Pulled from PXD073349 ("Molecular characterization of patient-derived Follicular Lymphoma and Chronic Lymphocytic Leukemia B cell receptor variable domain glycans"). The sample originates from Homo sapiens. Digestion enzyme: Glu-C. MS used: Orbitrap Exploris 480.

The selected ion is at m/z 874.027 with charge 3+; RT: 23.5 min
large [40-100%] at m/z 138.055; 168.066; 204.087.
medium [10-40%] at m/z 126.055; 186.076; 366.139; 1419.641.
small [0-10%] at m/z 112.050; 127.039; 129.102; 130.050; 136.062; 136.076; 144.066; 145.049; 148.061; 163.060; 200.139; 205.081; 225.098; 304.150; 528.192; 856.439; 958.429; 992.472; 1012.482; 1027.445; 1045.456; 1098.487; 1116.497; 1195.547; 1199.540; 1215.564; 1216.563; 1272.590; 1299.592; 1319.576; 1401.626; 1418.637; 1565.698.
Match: SHPN[+1403.5073]ATFSAVGE
Confidence in the match: probable, 90%
Mods: an N-glycan of composition HexNAc3Hex4Fuc1 on N4
Elemental formula: C106H166N18O58
Labelled peaks: 130.05: y1-H2O+ | 138.06: ox HexNAc fragment | 144.07: ox HexNAc fragment | 148.06: y1+ | 168.07: ox HexNAc-2H2O | 186.08: ox HexNAc-H2O | 204.09: ox HexNAc | 205.08: y2+ | 225.10: b2+ | 304.15: y3+ | 366.14: ox HexHexNAc | 528.19: ox Hex2HexNAc | 992.47: y10+ | 1012.48: b10+ | 1216.56: Y0+ | 1419.64: Y1+ | 1565.70: Y1+Fuc+